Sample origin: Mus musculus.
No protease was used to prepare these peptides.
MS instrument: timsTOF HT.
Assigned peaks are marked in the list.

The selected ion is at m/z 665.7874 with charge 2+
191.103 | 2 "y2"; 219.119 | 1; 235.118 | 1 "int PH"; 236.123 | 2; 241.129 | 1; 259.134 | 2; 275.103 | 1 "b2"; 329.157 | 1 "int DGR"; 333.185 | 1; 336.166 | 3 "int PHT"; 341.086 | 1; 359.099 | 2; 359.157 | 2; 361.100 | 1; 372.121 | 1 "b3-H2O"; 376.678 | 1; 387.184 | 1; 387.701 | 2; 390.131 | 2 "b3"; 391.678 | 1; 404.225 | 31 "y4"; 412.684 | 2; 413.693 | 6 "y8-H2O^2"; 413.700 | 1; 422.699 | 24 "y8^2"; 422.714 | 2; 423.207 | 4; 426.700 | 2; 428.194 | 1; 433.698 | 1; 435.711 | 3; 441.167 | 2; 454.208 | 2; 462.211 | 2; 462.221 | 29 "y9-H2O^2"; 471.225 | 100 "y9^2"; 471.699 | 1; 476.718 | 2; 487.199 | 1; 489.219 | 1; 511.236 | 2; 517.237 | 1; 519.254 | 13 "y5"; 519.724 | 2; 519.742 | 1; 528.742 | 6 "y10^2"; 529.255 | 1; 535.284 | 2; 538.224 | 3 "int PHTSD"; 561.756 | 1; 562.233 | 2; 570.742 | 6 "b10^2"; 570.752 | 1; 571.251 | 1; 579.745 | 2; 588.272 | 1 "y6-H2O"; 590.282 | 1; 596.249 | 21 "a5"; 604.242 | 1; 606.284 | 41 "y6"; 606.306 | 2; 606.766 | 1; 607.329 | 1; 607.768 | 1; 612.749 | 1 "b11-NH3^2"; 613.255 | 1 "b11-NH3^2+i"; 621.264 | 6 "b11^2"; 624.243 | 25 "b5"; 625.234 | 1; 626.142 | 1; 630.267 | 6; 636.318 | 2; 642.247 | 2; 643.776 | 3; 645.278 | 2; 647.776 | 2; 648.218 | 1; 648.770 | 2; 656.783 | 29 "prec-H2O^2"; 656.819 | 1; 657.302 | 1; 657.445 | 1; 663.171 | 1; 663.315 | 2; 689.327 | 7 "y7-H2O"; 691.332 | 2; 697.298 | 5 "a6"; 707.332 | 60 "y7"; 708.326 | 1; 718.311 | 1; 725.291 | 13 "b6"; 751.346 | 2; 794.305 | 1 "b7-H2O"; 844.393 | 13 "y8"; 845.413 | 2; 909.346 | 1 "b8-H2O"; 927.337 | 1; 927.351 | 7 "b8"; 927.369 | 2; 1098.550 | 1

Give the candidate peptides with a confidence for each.
[Gln->pyro-Glu]-QYDPHTSDGRTA, almost certain

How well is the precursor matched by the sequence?
The theoretical m/z is 665.7866, which gives an error of +1.3 ppm.

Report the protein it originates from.
Pancreatic alpha-amylase 2a5 (Amy2a5, P00688), residues 16 to 27 (other genes whose proteins hold it: 3).

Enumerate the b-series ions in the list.
b2, b3, b5, b6, b8, b10 and b11.

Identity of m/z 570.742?
At m/z 570.742 the ion is b10^2, which denotes the first 10 residues (QYDPHTSDGR), charge 2+.